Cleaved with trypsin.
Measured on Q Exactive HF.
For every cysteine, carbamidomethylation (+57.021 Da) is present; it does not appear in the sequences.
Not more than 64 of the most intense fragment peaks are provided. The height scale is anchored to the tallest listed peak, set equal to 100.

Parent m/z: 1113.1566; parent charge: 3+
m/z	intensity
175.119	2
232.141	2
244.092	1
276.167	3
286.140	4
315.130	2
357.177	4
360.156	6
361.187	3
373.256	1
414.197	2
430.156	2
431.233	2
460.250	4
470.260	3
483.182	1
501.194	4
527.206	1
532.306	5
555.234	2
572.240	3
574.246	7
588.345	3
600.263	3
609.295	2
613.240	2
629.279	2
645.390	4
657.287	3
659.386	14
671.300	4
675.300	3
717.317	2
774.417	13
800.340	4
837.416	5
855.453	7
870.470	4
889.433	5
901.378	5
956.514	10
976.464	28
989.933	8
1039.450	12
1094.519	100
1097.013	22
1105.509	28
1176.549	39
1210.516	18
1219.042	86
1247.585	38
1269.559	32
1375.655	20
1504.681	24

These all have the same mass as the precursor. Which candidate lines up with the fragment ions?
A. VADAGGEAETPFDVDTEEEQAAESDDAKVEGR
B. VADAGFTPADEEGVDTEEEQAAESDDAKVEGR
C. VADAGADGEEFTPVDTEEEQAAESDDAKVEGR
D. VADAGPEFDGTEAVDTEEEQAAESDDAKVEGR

Answer: A
Number of matched b and y ions: 25 for A, 19 for B, 21 for C and 19 for D.

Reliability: very strong, 99%
Annotation: y1 (175.119); y2 (232.141); y3 (361.187); y4 (460.250); y5 (588.345); y6 (659.386); y7 (774.417); y8 (889.433); y9 (976.464); y10 (1105.509); y11 (1176.549); y12 (1247.585); y13 (1375.655); y14 (1504.681); y18²⁺ (989.933); y19²⁺ (1039.450); y22²⁺ (1219.042); y23²⁺ (1269.559); b3 (286.140); b4 (357.177); b5 (414.197); b7 (600.263); b8 (671.300); b9 (800.340); b10 (901.378); y22-NH3²⁺ (1210.516); internal DAG (244.092); internal ADAG (315.130); internal PFD (360.156); internal PFDVDT (675.300)